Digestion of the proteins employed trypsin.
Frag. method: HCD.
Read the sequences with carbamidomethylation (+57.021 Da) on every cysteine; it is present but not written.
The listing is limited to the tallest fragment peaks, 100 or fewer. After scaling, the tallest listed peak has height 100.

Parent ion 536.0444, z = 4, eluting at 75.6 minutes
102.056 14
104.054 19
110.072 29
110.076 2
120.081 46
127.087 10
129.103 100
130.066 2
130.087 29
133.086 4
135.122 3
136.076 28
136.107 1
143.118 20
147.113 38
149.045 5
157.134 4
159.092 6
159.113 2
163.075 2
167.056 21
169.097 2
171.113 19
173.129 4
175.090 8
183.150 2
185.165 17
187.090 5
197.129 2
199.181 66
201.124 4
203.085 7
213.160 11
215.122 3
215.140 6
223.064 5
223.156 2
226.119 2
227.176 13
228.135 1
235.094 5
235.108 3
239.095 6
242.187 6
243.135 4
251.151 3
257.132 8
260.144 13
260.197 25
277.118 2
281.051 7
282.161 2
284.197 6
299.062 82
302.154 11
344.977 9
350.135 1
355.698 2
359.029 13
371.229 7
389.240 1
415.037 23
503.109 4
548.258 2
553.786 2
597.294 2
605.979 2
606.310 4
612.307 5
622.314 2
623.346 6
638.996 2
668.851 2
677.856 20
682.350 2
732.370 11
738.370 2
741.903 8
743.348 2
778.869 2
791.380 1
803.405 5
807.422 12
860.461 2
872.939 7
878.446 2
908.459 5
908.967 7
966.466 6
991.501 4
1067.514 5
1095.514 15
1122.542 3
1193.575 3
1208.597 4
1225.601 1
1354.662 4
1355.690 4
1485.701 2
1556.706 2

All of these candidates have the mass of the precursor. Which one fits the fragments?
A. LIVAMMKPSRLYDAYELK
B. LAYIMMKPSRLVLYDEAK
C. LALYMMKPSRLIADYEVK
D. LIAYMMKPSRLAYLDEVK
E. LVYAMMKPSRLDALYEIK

Option: A; peptide: LIVAMMKPSRLYDAYELK. b and y ions matched in the spectrum: 13 for A, 2 for B, 1 for C, 3 for D and 4 for E.

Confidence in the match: confident
Peak annotations: immonium E at 102.056 | immonium M at 104.054 | y1-H2O+ at 129.103 | y1-NH3+ at 130.087 | immonium Y at 136.076 | y1+ at 147.113 | a2+ at 199.181 | b2+ at 227.176 | y2-H2O+ at 242.187 | y2+ at 260.197 | internal IVA at 284.197 | internal VAM at 302.154 | internal YDA at 350.135 | y3-H2O+ at 371.229 | y3+ at 389.240 | y15+++ at 605.979 | y5-NH3+ at 606.310 | y5+ at 623.346 | y16+++ at 638.996 | y11-H2O++ at 668.851 | y11++ at 677.856 | internal PSRLYD at 732.370 | y6+ at 738.370 | y12++ at 741.903 | y13++ at 807.422 | y14++ at 872.939 | y15++ at 908.459 | y15++ isotope at 908.967